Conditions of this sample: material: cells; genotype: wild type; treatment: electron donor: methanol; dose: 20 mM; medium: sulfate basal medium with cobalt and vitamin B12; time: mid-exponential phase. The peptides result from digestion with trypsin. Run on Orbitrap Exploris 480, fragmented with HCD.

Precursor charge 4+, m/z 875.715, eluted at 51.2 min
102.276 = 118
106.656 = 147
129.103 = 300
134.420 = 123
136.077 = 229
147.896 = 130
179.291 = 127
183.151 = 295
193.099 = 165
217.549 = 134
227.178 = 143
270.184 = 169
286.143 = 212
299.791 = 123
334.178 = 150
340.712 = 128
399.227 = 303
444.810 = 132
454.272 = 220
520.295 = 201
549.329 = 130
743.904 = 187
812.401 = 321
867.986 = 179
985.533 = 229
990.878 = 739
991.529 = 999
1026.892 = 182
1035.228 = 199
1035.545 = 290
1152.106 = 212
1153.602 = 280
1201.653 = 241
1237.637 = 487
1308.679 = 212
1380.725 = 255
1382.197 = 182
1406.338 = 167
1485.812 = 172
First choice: LGVEMPITEQVYAILYKDKAPSAAVYELMTR [90%]
Mods: none | Elemental formula: C159H255N37O47S2 | Monoisotopic mass: 3498.8143 Da | Backbone bonds with an ion: 10 of 30 | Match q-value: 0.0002 | Source protein: Glycerol-3-phosphate dehydrogenase [NAD(P)+] (gpsA, A0A4P6HQN9) | Residues: 295-325 | Measured neutral mass: 3498.831 Da | Order taken from the database: L1-V3, P6-I7, T8-Q10, Y12-K19, P21-V25, Y26-E27, L28-R31
Explained peaks: 520.30 = y4; 812.40 = y6; 1237.64 = y11; 1308.68 = y12; 1152.11 = y20(2+); 1201.65 = y21(2+); 1380.73 = y24(2+); 1485.81 = y26(2+); 990.88 = y26(3+); 270.18 = b3; 399.23 = b4; 1035.55 = y9-H2O; 227.18 = int. IL; 286.14 = int. GVE; 334.18 = int. VYA; 136.08 = imm(Y)